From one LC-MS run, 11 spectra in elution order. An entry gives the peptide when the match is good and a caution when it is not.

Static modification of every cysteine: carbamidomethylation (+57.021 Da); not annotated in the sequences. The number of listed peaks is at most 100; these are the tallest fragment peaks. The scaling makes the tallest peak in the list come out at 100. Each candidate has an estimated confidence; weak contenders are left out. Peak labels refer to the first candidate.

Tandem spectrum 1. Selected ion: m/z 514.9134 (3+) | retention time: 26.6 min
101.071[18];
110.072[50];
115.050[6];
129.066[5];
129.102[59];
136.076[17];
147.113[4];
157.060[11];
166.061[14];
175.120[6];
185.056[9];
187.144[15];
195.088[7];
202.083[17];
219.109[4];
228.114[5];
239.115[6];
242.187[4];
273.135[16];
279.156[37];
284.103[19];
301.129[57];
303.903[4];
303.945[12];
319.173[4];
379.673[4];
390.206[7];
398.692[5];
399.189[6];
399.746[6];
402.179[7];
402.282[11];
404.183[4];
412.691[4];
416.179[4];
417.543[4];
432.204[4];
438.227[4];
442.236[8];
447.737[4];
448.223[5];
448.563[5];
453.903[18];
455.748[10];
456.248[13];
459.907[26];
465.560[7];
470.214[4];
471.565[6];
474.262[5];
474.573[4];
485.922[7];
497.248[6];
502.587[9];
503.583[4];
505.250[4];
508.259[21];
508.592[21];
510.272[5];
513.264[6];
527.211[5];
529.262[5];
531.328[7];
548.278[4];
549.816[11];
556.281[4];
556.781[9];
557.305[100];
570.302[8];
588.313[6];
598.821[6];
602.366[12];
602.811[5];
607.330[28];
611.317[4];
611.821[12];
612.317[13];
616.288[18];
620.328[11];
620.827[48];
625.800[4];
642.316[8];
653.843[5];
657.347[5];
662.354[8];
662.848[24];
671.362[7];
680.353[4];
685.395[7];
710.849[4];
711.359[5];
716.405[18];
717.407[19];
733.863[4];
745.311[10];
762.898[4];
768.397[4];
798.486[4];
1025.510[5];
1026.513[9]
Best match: unassigned

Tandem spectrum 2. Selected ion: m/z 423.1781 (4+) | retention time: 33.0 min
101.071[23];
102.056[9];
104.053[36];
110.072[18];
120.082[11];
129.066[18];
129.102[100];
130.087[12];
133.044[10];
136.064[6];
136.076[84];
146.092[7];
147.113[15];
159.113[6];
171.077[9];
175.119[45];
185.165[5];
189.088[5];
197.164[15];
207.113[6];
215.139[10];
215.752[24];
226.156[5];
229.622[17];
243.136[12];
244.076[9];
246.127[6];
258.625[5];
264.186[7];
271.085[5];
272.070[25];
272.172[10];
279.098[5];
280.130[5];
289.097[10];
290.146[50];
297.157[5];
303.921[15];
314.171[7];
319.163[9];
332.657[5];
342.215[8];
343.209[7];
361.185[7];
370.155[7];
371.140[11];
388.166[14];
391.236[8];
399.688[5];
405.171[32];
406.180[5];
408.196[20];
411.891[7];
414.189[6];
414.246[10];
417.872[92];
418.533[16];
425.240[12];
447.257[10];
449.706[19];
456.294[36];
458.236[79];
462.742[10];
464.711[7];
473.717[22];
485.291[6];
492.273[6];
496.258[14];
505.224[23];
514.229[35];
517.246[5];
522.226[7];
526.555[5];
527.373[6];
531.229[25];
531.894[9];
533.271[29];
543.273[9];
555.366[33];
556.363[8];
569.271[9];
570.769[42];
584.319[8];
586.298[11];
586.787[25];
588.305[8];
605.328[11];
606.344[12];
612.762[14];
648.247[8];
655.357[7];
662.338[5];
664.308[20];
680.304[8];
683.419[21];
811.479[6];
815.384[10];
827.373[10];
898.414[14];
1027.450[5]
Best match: no confident match
Several fragments fit a peptide of similar m/z: KIEAYMKDDR (3+, m/z 423.55): y1+ 175.119, y2+ 290.146, y3+ 405.171, y4+ 533.271, b5+ 605.328, y5+ 664.308, y6+ 827.373, y7+ 898.414, y8+ 1027.450

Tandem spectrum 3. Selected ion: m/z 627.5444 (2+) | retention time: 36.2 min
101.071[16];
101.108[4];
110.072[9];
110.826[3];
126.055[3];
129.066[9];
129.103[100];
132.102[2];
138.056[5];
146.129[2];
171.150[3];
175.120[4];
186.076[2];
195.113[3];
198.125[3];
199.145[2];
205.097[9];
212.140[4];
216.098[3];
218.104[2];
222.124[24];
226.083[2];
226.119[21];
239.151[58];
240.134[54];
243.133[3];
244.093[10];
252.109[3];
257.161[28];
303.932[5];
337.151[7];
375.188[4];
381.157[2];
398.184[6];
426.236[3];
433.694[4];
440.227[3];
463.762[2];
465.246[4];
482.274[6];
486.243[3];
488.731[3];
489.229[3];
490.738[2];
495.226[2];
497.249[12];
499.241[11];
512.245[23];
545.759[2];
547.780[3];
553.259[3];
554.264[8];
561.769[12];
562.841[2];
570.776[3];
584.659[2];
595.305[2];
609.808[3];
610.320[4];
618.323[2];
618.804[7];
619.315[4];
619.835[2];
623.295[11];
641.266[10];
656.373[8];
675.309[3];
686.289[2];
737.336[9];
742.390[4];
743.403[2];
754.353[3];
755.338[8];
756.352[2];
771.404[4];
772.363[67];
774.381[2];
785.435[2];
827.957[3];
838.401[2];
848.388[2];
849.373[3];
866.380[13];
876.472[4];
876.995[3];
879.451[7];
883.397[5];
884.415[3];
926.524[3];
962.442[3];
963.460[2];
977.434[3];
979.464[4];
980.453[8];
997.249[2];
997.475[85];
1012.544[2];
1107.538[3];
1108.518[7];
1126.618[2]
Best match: not identified

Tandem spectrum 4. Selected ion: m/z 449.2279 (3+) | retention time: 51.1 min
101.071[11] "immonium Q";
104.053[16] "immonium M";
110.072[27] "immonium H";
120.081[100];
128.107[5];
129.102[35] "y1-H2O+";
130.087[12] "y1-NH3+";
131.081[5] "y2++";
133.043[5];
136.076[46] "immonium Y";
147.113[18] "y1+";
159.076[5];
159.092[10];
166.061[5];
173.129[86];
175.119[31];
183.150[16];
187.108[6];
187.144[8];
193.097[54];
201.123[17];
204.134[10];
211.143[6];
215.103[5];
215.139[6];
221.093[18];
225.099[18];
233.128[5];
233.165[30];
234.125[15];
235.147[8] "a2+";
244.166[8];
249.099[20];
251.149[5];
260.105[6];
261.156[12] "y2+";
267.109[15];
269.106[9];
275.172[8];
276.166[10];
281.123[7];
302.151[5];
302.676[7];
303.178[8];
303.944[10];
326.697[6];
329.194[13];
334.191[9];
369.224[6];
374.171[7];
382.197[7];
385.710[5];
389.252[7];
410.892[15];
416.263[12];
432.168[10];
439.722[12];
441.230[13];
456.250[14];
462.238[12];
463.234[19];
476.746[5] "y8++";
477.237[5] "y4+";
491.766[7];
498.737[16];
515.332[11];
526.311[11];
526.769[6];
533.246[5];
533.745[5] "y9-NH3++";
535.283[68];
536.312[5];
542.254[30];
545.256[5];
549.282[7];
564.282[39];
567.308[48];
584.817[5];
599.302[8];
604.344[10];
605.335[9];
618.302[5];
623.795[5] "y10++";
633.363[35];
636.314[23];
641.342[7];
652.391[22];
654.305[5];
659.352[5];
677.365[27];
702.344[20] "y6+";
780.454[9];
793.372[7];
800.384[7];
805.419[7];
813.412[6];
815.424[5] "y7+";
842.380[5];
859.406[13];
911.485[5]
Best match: VYMHLPQTDNK, 0.75

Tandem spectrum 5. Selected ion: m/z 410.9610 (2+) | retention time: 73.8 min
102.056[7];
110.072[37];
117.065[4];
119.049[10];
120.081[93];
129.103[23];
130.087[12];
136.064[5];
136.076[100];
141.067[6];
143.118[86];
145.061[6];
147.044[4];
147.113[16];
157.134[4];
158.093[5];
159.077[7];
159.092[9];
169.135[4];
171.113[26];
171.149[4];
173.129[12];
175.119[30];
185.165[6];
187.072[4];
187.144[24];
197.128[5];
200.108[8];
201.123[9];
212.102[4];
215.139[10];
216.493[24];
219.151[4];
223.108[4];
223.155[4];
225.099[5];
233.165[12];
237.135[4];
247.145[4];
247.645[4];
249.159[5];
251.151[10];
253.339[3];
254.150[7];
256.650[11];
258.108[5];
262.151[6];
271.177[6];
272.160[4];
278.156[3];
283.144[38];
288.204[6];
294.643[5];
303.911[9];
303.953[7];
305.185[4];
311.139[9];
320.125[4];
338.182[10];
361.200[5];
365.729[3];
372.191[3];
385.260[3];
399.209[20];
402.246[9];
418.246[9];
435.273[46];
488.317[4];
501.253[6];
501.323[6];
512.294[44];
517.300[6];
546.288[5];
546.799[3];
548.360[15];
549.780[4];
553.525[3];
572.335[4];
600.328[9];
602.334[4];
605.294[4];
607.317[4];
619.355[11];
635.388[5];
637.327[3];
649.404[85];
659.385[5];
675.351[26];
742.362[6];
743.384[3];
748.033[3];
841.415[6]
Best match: no confident match

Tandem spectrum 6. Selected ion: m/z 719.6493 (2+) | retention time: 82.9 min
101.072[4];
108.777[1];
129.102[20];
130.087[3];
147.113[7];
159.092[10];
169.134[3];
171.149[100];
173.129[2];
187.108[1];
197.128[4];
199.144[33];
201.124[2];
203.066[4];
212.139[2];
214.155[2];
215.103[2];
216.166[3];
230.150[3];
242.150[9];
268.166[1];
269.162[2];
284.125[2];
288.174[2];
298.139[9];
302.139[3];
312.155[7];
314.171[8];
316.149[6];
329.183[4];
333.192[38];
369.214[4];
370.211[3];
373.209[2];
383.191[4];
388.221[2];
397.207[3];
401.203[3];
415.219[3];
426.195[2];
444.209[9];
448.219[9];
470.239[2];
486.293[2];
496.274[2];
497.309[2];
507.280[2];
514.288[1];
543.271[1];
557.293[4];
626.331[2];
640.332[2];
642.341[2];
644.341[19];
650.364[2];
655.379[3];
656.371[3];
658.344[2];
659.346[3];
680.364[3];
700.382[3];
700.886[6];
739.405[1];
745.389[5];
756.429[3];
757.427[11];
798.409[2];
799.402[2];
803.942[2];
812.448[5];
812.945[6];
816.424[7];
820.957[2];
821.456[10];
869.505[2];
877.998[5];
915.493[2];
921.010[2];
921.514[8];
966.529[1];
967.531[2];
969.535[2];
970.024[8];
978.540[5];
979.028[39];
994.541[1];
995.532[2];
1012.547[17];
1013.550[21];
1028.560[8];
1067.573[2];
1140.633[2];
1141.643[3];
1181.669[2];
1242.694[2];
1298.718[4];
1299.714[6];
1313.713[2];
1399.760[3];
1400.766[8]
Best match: unknown
Several fragments fit a peptide of similar m/z: VVDSLQLTGTKPVATPVDWK (3+, m/z 718.73): y1+ 147.113, b2+ 199.144, b3+ 314.171, y2+ 333.192, b4+ 401.203, y3+ 448.219, b5+ 514.288, b6+ 642.341, y5+ 644.341, y6+ 745.389, y7+ 816.424, y8+ 915.493, y9+ 1012.547, y12+ 1298.718, y13+ 1399.760

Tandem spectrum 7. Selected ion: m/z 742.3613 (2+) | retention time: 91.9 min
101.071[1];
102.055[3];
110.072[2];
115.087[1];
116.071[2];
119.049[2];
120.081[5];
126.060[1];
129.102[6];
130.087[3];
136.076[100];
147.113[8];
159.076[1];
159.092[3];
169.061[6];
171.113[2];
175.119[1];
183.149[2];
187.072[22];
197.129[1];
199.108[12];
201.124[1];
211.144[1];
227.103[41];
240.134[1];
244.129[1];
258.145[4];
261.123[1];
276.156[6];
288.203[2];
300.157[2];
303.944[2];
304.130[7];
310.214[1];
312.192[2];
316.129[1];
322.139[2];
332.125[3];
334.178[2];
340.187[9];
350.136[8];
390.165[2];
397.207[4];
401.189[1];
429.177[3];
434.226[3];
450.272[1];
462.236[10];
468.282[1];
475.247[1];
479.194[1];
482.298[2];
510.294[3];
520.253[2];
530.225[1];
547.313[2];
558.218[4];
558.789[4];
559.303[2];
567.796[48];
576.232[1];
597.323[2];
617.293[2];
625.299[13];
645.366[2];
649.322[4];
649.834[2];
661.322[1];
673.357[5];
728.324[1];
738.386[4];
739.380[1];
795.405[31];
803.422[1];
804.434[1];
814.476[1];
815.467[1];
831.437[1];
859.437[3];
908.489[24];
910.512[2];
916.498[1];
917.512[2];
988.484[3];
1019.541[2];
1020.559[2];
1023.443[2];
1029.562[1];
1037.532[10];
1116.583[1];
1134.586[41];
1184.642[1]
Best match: unidentified

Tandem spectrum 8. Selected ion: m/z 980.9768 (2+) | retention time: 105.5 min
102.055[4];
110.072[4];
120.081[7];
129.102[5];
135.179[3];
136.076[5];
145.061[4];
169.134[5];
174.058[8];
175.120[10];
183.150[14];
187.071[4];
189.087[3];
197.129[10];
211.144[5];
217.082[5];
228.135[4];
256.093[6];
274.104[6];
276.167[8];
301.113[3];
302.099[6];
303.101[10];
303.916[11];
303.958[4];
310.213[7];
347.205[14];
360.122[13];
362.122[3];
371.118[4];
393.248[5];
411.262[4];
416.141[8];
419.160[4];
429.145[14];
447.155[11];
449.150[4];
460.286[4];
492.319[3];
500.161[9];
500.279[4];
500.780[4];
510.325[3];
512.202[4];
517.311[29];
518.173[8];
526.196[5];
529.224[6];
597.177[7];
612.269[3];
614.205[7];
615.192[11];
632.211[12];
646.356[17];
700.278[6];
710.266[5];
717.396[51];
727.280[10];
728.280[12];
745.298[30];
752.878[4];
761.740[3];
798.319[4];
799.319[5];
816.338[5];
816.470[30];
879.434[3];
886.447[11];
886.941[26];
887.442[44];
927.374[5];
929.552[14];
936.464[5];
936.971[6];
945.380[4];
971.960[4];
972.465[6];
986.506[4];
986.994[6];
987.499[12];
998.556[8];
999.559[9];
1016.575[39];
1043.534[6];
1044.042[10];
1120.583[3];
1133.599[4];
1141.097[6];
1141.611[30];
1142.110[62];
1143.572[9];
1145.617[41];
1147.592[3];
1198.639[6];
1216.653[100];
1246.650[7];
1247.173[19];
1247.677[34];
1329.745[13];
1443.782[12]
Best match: no reliable match

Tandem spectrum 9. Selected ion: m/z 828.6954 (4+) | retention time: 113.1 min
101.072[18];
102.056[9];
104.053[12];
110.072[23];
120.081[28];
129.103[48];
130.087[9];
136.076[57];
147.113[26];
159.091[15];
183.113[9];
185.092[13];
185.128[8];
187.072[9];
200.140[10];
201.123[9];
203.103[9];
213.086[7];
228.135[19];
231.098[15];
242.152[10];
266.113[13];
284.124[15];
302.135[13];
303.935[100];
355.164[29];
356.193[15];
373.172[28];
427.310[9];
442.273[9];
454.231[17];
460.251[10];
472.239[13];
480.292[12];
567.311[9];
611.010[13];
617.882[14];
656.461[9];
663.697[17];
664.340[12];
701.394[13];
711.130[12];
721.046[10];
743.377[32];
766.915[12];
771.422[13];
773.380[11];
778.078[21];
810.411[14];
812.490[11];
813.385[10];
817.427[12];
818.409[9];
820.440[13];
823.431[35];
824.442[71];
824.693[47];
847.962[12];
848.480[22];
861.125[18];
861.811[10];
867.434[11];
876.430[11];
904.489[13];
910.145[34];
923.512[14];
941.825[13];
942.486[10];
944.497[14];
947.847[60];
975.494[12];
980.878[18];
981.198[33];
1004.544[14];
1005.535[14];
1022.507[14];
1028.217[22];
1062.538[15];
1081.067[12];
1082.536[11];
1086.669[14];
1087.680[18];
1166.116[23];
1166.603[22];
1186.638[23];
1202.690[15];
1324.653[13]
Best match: no reliable match

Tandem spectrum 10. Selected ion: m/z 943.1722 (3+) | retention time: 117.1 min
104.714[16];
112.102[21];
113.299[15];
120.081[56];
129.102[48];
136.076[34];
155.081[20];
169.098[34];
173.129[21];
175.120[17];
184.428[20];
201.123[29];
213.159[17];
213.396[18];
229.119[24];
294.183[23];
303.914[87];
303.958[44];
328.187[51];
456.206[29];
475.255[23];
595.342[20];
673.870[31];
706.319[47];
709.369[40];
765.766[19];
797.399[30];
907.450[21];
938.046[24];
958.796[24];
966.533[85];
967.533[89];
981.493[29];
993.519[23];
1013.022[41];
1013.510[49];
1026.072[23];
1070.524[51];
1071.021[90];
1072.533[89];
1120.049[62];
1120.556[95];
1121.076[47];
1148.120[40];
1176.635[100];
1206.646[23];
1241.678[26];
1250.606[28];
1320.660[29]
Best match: unassigned

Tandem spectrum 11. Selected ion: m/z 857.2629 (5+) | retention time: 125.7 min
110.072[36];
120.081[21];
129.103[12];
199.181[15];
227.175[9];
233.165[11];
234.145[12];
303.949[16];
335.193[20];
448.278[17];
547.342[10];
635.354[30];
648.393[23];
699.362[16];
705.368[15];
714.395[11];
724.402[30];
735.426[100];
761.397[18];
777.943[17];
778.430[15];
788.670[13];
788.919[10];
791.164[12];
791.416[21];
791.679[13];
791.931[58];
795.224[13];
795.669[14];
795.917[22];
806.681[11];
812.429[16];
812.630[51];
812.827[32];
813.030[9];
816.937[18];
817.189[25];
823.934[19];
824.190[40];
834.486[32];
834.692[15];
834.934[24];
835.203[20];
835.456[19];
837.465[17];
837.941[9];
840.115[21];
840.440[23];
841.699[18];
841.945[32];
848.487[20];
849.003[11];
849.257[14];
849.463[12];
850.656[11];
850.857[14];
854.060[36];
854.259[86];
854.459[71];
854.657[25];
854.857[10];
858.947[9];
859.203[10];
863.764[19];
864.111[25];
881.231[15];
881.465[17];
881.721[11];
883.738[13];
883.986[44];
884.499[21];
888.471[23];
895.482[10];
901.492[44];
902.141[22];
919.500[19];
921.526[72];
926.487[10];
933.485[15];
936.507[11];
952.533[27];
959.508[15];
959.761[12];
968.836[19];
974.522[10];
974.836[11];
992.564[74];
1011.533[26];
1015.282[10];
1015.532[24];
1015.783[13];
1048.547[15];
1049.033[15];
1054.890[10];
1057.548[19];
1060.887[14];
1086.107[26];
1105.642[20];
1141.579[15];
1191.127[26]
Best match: no confident match
Several fragments fit a peptide of similar m/z: LLSHCLLVTLASHHPADFTPAVHASLDKFLASVSTVLTSK (5+, m/z 857.66): b2+ 227.175, y2+ 234.145, y3+ 335.193, y4+ 448.278, y5+ 547.342, y6+ 648.393, y7+ 735.426, b7+ 837.465, y9+ 921.526, y10+ 992.564, y11+ 1105.642

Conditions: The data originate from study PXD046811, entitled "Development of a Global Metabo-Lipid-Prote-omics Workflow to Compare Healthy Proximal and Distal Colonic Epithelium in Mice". Sample origin: Mus musculus. Experimental condition: genotype: wild type; health: healthy. Digestion of the proteins employed trypsin. How were the spectra acquired? On Q Exactive HF-X, using HCD.